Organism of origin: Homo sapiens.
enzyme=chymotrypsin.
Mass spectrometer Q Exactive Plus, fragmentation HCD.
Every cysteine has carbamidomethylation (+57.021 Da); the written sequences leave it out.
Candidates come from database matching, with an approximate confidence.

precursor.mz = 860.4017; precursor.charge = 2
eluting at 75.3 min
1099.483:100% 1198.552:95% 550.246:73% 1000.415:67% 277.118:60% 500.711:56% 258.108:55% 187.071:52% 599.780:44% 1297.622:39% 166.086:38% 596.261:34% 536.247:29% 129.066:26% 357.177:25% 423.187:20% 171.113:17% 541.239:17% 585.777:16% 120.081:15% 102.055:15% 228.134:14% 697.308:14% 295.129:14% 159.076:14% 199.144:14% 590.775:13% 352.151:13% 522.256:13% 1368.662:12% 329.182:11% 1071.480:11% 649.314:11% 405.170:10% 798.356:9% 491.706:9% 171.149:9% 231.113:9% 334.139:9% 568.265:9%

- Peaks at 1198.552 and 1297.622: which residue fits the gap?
  With a residue mass of 99.068, valine (V) matches the gap of 99.070.

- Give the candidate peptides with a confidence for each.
  AAHCGVTTSDVVVAGEF 0.99

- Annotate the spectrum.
  102.055,imm(E)
120.081,imm(F)
129.066,internal-AG
159.076,internal-GE-CO
166.086,y1
171.113,internal-VA
171.149,internal-VV-CO
187.071,internal-GE
199.144,internal-VV
228.134,internal-VAG
258.108,internal-AGE
277.118,y2-H2O
295.129,y2
334.139,y3-H2O
352.151,y3
357.177,internal-VAGE
423.187,y4
491.706,b10-H2O++
500.711,b10++
522.256,y5
541.239,b11-H2O++
550.246,b11++
568.265,a6
590.775,b12-H2O++
596.261,b6
599.780,b12++
649.314,b13++
697.308,b7
798.356,b8
1000.415,b10
1099.483,b11
1198.552,b12
1297.622,b13
1368.662,b14